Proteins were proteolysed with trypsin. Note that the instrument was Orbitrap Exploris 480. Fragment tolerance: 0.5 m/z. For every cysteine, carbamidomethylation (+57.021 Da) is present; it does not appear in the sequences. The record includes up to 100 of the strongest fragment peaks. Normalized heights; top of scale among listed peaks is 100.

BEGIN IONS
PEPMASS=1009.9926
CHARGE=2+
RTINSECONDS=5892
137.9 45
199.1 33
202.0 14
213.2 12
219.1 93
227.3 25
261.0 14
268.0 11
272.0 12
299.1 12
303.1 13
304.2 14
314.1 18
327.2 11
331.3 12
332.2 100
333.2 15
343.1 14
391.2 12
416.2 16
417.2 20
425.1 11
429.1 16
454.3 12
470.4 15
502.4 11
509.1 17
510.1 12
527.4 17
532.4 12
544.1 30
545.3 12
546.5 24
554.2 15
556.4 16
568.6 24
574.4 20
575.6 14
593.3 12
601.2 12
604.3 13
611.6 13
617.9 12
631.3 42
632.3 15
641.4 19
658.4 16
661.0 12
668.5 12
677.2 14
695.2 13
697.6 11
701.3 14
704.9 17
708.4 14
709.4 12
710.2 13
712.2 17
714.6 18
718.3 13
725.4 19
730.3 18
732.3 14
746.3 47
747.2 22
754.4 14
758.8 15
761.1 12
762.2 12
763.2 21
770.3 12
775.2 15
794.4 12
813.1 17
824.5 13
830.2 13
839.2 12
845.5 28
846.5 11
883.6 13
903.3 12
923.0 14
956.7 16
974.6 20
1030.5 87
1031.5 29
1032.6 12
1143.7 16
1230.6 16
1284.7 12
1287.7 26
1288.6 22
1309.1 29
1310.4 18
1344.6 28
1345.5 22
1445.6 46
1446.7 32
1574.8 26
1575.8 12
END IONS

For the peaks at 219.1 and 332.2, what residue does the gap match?
The step is 113.1; leucine or isoleucine (L/I) has residue mass 113.1 and matches it.

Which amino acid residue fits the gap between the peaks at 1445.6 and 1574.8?
The gap is 129.2, which matches glutamate (E), residue mass 129.0.

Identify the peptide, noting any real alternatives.
AM[Oxidation]LLETGGSIGQVDSSYFK
P(correct): 99%

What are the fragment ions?
b2 (219.1), a3 (304.2), b3-H2O (314.1), b3 (332.2), a4 (417.2), y4 (544.1), y4 isotope (545.3), b5-H2O (556.4), b5 (574.4), y5 (631.3), y5 isotope (632.3), b7 (732.3), y6 (746.3), y6 isotope (747.2), y7 (845.5), y7 isotope (846.5), y18²⁺ (974.6), y9 (1030.5), y9 isotope (1031.5), y11 (1230.6), y12 (1287.7), y12 isotope (1288.6), y13 (1344.6), y13 isotope (1345.5), y14 (1445.6), y14 isotope (1446.7), y15 (1574.8), y15 isotope (1575.8)

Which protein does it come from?
Uncharacterized protein (A0A3Q7FP33), residues 141 to 159; number of other genes with the same peptide: 2.

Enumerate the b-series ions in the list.
b2, b3, b5 and b7.

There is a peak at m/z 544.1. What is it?
The ion y4 accounts for m/z 544.1: the last 4 residues (SYFK), charge 1+.